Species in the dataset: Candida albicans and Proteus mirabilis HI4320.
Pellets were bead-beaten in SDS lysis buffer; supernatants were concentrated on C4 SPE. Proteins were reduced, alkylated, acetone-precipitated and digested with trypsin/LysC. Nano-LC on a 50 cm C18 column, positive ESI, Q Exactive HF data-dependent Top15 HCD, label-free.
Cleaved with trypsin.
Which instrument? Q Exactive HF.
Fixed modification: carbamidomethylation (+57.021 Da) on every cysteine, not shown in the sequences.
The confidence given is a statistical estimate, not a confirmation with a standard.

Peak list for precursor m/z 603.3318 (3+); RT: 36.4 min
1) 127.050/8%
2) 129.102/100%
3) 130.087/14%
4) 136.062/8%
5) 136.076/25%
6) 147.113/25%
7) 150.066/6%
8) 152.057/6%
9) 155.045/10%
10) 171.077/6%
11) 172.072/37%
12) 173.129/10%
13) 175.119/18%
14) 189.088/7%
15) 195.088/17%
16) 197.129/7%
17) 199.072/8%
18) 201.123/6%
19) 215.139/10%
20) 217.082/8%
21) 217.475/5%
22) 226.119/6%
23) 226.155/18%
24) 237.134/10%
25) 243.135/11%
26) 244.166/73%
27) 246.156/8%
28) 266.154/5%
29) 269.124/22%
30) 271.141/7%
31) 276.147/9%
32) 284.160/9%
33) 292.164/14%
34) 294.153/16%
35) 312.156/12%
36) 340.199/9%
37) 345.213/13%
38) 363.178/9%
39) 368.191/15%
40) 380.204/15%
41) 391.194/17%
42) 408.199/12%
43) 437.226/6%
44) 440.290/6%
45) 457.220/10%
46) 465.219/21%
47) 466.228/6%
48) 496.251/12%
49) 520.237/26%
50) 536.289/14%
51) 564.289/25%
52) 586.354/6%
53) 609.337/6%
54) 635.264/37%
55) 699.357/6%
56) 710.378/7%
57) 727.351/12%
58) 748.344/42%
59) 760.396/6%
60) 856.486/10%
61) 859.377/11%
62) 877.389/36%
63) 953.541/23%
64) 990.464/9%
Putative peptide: GNVHGVYKPGNVQLTPK
Est. probability: 99%
Mods: none
Molecular formula: C81H130N24O23
Calculated mass: 1806.9741 Da
Share of listed intensity explained: 53%
Protein match: Fructose-bisphosphate aldolase (fbaA, B4EUH9)
Organism: Proteus mirabilis
Termini: one end was not made by the enzyme
Residues whose order the peaks leave open: G1-N2, G10-V12, Q13-L14
Fragment annotation: 129.102 [y1-18] | 130.087 [y1-17] | 136.076 [Y immonium] | 147.113 [y1] | 155.045 [b2-17] | 172.072 [b2] | 226.155 [y2-18] | 244.166 [y2] | 269.124 [int. PGN] | 271.141 [b3] | 345.213 [y3] | 368.191 [int. PGNV] | 380.204 [a4] | 408.199 [b4] | 437.226 [a5] | 440.290 [y4-18] | 457.220 [int. HGVY] | 465.219 [b5] | 496.251 [int. PGNVQ] | 564.289 [b6] | 586.354 [y5] | 609.337 [int. PGNVQL] | 699.357 [a7] | 727.351 [b7] | 856.486 [y8] | 953.541 [y9]